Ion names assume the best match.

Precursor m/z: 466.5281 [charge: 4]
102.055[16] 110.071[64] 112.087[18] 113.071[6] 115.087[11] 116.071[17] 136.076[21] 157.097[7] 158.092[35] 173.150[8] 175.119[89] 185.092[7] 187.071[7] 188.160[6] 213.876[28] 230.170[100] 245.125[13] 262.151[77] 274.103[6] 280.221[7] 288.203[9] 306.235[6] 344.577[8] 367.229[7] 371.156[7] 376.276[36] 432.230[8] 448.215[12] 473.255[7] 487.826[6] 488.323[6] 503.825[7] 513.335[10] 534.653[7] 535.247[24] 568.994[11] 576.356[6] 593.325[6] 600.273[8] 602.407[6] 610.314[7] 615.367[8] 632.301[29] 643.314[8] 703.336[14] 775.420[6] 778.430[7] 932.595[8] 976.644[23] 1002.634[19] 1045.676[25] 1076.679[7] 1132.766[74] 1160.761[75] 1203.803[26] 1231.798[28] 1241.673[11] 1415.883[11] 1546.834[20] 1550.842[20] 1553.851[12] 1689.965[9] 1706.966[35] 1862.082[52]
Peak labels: 175.12: y1; 262.15: y2; 448.22: y4; 535.25: y5; 632.30: y6; 703.34: y7; 344.58: b3+++; 1160.76: b4; 1231.80: b5; 1415.88: b7; 534.65: b9+++; 158.09: y1-NH3; 245.13: y2-NH3; 1132.77: a4; 1203.80: a5; 274.10: int. SGE; 371.16: int. PSGE; 102.06: imm. E; 112.09: imm. R-NH3; 230.17: intact tag
Plausible peptides:
- (tmt)-K(tmt)K(tmt)SEAPSGESR 0.99
Modified residues: a TMT 6/10/11-plex tag on the N-terminus, a TMT 6/10/11-plex tag on K1 and a TMT 6/10/11-plex tag on K2; Chemical formula: C71[13C]12H142N19[15N]3O25; Bonds covered: 7 of 10; Neutral mass: 1862.083 Da; Residues the ladder does not order: K1-S3, G8-E9

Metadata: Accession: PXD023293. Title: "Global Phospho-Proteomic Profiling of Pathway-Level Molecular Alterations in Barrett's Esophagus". Source species: Homo sapiens. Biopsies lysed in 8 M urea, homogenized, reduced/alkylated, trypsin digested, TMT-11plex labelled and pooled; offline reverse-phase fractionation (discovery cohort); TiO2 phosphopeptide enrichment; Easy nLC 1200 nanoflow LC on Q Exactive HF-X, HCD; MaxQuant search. Conditions of this sample: material: esophageal biopsy; multiplexed: Barrett's esophagus, paired adjacent normal and non-Barrett's control biopsies. Proteolysis: trypsin. Acquired on Q Exactive HF-X. Multiply charged fragments may be listed at their singly charged m/z, since the data were charge-deconvoluted.